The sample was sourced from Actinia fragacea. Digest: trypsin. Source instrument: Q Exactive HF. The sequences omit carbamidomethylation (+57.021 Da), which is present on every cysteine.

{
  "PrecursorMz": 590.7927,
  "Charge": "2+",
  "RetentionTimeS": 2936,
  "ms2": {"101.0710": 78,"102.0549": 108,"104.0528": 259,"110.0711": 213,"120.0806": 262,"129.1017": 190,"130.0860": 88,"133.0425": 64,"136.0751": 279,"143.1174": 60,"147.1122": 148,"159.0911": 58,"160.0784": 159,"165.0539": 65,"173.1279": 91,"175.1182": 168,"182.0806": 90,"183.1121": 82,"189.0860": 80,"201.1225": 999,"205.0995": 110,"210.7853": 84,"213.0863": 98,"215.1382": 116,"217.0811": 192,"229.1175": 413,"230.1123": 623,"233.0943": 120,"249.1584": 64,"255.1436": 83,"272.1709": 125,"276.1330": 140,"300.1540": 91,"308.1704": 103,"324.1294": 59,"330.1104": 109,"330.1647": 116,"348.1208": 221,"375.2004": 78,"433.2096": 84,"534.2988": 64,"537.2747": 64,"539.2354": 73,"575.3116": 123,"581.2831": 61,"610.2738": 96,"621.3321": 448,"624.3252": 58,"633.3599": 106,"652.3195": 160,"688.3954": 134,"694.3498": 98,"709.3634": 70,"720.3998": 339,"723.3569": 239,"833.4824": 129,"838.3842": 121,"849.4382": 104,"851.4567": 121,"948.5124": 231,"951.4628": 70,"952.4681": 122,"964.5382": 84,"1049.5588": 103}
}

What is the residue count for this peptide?
Residues: 11.

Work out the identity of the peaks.
230.1123 = y2 +PN; 537.2747 = y5 +HGL; 952.4681 = y9; 229.1175 = b2 +DL; 300.1540 = b3 +A; 838.3842 = b8; 951.4628 = b9 +L; 213.0863 = y2-NH3; 201.1225 = a2; 308.1704 = internal IHG; 110.0711 = imm(H); 133.0425 = imm(C(cam))

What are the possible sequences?
DLAACIHGLPN
Confidence: confident

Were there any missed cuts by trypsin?
Zero missed sites.

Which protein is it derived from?
Isocitrate dehydrogenase [NADP] (LOC116303639, A0A6P8IQ88, Actinia tenebrosa), residues 412 to 422.

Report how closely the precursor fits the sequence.
The mass error is +0.2 ppm, as the calculated m/z is 590.7926.

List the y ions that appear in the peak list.
y2, y5 and y9.